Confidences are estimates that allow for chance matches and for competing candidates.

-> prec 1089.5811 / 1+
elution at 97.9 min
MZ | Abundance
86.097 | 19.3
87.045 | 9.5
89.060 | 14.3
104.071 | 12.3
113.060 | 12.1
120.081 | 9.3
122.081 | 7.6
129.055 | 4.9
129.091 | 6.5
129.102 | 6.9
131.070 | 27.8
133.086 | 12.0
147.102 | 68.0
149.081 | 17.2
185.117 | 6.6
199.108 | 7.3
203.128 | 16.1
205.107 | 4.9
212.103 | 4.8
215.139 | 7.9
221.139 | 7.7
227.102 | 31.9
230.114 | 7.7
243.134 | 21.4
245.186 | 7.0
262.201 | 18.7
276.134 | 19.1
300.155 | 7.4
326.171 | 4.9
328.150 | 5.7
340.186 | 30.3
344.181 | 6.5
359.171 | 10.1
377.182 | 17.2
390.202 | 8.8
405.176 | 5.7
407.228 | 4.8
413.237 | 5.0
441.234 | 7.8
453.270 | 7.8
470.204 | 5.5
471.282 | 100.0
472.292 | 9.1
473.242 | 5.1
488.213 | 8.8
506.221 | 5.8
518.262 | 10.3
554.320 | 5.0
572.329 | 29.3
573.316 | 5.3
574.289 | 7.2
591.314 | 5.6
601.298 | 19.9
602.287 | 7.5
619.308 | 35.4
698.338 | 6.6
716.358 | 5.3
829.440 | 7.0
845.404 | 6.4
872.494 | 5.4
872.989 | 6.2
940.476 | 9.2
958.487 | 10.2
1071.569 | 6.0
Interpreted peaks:
- y4, 471.282
- b5, 619.308
- internal PE, 227.102
- internal PEL, 340.186
- y5, 572.329
- b2, 243.134
- b5-H2O, 601.298
- imm L/I, 86.097
- internal FQ, 276.134
- internal FQT, 377.182
- b4, 518.262
- b8, 958.487
- internal FQT-H2O, 359.171
- imm F, 120.081
- b8-H2O, 940.476
- b3, 390.202
- a2, 215.139
- y4-H2O, 453.270
- internal TPEL, 441.234
- internal QT, 230.114
- b5-NH3, 602.287
- internal TP, 199.108
- y2, 245.186
- y7-H2O, 829.440
- b7, 845.404
- prec-H2O, 1071.569
- internal EFQT, 506.221
- internal TPE, 328.150
- internal EFQ, 405.176
- a5, 591.314
- b6, 716.358
- y5-H2O, 554.320
- internal QT-H2O, 212.103
Top candidate: LEFQTPELL (confidence 99%)
Modified residues: none; Molecular formula: C51H80N10O16; Error: -1.4 ppm; Bonds covered: 7 of 8; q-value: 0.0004; Taxon: Homo sapiens; Precursor neutral mass: 1088.574 Da

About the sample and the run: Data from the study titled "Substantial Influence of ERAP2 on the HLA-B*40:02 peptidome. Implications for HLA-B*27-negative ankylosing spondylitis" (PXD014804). Biological source: Homo sapiens. Recorded for this sample: strain: HMy2.C1R transfected with HLA-B*40:02; material: B lymphoblastoid cells; extract: HLA class I-bound peptides (W6/32 immunoaffinity, acid elution). No digest: the peptides were measured without adding a protease. Instrument: Q Exactive; fragmentation: HCD.